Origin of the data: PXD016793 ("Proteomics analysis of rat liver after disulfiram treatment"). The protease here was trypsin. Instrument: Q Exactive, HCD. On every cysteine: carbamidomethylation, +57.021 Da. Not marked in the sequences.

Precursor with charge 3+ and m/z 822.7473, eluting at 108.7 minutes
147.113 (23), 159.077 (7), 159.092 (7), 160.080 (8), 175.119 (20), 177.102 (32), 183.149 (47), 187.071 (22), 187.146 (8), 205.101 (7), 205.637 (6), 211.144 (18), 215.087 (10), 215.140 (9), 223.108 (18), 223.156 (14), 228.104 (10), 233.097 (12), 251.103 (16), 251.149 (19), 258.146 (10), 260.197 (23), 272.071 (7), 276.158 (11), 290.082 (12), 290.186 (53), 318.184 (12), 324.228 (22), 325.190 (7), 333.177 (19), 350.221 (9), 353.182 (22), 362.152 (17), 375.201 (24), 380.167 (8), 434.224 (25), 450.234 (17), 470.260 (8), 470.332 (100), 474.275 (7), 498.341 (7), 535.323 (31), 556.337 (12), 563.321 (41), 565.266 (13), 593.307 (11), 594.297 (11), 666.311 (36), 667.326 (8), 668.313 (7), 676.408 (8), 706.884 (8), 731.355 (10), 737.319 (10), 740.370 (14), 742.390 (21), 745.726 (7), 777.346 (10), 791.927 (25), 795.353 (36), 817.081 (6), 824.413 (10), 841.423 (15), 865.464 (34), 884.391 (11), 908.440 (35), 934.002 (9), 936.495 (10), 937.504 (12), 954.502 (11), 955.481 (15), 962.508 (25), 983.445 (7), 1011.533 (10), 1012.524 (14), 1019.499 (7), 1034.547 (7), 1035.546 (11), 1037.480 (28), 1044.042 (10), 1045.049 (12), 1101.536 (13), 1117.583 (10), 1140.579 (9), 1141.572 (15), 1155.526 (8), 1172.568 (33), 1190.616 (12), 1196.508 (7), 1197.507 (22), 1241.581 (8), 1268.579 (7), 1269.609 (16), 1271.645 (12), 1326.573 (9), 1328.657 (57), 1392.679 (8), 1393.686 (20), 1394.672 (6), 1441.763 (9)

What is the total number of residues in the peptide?
A total of 21 residues.

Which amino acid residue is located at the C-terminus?
R, arginine.

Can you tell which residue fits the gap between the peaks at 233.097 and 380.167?
Delta = 147.070; match: phenylalanine (F) (residue mass 147.068).

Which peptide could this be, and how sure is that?
MTFYGHFVAGEDQESIRPLIR (0.99)

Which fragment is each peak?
{"y1": 175.119, "a2": 205.101, "b2-H2O": 215.087, "b2": 233.097, "b3-H2O": 362.152, "b3": 380.167, "y4": 498.341, "y9(2+)": 556.337, "y12(2+)": 706.884, "b6": 737.319, "y13(2+)": 742.390, "y14(2+)": 791.927, "precursor-NH3(3+)": 817.081, "y15(2+)": 865.464, "b7": 884.391, "y16(2+)": 934.002, "y17(2+)": 962.508, "b8": 983.445, "y18-NH3(2+)": 1035.546, "y18(2+)": 1044.042, "y19(2+)": 1117.583}
Another precursor seems to contribute: VIHNEFTLGEECELETMTGEK (3+, m/z 822.71): y1 147.113, y2 276.158, y3 333.177, b3 350.221, y4 434.224, y5 565.266, b5 593.307, b7 841.423, y8 908.440, b9 1011.533, b10 1140.579